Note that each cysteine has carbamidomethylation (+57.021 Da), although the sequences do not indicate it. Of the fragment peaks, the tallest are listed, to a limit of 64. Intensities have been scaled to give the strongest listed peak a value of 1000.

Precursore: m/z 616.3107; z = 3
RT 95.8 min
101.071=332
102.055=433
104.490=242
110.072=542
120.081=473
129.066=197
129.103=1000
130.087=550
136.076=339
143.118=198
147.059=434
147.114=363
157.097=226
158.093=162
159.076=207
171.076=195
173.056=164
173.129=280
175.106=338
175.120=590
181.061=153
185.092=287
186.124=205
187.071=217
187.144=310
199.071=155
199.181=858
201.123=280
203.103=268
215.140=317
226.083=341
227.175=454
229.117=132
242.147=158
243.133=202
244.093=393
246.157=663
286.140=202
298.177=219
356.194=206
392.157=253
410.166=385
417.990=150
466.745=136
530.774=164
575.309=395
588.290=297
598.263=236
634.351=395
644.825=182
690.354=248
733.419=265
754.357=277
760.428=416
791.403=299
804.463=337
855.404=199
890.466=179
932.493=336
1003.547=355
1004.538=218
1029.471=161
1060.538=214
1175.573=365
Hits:
- ENTTIIDGAGDGKSIEAR, very high, 99%
PTMs: none; Calculated monoisotopic mass: 1845.9068 Da; Mass error: +1.9 ppm; Bonds covered: 9 of 17; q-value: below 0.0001; Protein's organism: Bordetella bronchiseptica; Order taken from the database: E1-N2, T3-I5, G8-A9, G10-D11, G12-K13, S14-E16
Fragment assignments: a1 at 102.055, y1-NH3 at 158.093, y1 at 175.120, b2-H2O at 226.083, b2 at 244.093, y2 at 246.157, int(IDG) at 286.140, y9^2 at 466.745, y11^2 at 530.774, y5 at 575.309, y12^2 at 588.290, y13^2 at 644.825, y7 at 760.428, y9 at 932.493, y11 at 1060.538, y12 at 1175.573

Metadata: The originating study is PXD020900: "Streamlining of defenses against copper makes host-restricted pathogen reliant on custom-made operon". Biological source: Bordetella bronchiseptica. Experimental condition: material: cells; medium: Stainer-Scholte medium. Enzyme used for proteolysis: trypsin. Acquisition was done on Q Exactive.